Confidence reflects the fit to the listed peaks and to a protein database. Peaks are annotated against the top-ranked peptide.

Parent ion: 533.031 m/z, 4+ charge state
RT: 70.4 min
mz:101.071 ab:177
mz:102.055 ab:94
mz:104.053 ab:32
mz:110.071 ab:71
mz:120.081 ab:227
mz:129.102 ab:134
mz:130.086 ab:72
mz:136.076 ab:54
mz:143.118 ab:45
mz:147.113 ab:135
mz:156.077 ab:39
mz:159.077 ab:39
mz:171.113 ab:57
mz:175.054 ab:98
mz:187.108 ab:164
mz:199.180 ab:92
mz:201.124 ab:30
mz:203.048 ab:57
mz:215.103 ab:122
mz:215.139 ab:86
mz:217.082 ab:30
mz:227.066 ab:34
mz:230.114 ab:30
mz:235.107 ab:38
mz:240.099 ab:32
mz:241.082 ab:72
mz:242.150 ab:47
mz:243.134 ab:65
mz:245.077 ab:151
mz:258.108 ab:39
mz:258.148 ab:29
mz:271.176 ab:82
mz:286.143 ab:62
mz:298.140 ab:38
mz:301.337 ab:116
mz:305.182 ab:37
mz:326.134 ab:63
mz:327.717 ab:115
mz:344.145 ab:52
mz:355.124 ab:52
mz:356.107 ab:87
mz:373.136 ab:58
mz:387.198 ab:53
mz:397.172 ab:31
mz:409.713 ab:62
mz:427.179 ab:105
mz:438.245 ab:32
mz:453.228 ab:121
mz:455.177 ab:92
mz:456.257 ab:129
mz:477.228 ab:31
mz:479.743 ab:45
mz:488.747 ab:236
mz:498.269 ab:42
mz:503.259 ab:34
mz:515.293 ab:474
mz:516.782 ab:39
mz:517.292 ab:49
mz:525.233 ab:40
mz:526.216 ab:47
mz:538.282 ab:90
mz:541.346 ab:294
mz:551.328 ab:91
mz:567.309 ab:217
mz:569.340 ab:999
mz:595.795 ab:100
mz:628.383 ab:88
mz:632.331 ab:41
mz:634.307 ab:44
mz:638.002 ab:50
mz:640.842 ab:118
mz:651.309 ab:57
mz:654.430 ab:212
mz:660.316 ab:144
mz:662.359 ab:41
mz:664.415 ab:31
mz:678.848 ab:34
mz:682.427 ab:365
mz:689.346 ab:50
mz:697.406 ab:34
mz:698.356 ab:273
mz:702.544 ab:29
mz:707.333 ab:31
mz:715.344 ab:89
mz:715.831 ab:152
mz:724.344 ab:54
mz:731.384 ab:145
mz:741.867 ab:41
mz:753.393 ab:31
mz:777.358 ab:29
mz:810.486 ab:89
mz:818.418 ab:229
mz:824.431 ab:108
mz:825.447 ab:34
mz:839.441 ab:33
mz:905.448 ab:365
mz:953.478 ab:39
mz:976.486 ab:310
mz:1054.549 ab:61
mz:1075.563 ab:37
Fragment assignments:
147.113: y1
515.293: y4
258.148: y4++
628.383: y5
731.384: y6
818.418: y7
409.713: y7++
905.448: y8
453.228: y8++
976.486: y9
488.747: y9++
1075.563: y10
538.282: y10++
595.795: y11++
660.316: y12++
724.344: y13++
456.257: b4
569.340: b5
682.427: b6
810.486: b7
1054.549: b9
129.102: y1-H2O
130.086: y1-NH3
498.269: y4-NH3
479.743: y9-H2O++
651.309: y12-H2O++
715.344: y13-H2O++
715.831: y13-NH3++
438.245: b4-H2O
551.328: b5-H2O
664.415: b6-H2O
102.055: a1
541.346: a5
654.430: a6
143.118: internal LG-CO
159.077: internal AS
171.113: internal LG
187.108: internal DV-CO
215.103: internal DV
217.082: internal ED-CO
227.066: internal ED-H2O
230.114: internal QE-CO
240.099: internal QE-H2O
242.150: internal IQ
245.077: internal ED
258.108: internal QE
326.134: internal EDV-H2O
344.145: internal EDV
355.124: internal QED-H2O
373.136: internal QED
101.071: Q immonium
Interpretation: ERLGLIQEDVASSCIPRDK - very strong, 99%
Modifications: none
Calculated monoisotopic mass: 2128.0947 Da
Matched intensity: 67%
Cleavages seen: 13 of 18
Organism: Mus musculus
Neutral mass: 2128.095 Da
Stretches of unproven order: E1-G4, P16-D18

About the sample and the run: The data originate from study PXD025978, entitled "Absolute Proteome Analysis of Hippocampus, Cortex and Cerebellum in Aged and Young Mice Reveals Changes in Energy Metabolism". Sample species: Mus musculus. Experimental condition: strain: C57BL/10J; extract: SDS lysate, MED FASP LysC and trypsin digest. Protein digestion was performed with trypsin. Instrument and fragmentation method: Q Exactive HF, HCD.